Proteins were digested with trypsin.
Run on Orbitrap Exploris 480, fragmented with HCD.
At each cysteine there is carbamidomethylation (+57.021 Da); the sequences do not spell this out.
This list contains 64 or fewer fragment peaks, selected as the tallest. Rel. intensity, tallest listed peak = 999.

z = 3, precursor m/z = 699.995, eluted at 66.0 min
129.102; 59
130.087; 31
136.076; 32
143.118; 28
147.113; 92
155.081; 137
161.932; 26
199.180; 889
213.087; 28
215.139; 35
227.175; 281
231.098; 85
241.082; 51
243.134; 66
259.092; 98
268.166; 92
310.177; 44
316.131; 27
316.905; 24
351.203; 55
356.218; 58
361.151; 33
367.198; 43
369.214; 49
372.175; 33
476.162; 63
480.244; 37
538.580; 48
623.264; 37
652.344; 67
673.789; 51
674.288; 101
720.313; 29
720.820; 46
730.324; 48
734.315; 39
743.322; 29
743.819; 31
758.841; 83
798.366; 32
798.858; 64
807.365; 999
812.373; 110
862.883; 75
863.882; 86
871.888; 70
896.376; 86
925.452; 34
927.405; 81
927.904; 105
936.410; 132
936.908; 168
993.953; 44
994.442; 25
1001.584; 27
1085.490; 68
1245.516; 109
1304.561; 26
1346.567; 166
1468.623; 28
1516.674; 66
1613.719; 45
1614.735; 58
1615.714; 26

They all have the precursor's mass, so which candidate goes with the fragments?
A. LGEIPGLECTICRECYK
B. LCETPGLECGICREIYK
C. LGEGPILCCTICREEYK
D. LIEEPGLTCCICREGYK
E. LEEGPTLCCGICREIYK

D fits best. Matched fragment ions of the b and y series: 2 for A, 2 for B, 2 for C, 20 for D and 4 for E.

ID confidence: very high, 99%
Peak annotations: {"147.113": "y1", "310.177": "y2", "367.198": "y3", "652.344": "y5", "812.373": "y6", "925.452": "y7", "1085.490": "y8", "1245.516": "y9", "623.264": "y9++", "1346.567": "y10", "673.789": "y10++", "730.324": "y11++", "1516.674": "y12", "758.841": "y12++", "1613.719": "y13", "807.365": "y13++", "871.888": "y14++", "936.410": "y15++", "227.175": "b2", "356.218": "b3", "129.102": "y1-H2O", "130.087": "y1-NH3", "798.366": "y13-H2O++", "798.858": "y13-NH3++", "862.883": "y14-H2O++", "927.405": "y15-H2O++", "927.904": "y15-NH3++", "199.180": "a2", "155.081": "int PG", "215.139": "int LT", "231.098": "int EE-CO", "241.082": "int EE-H2O", "243.134": "int IE", "259.092": "int EE", "268.166": "int PGL", "369.214": "int PGLT", "372.175": "int IEE", "136.076": "Imm-Y", "936.908": "y15++ iso1", "1614.735": "y13 iso1"}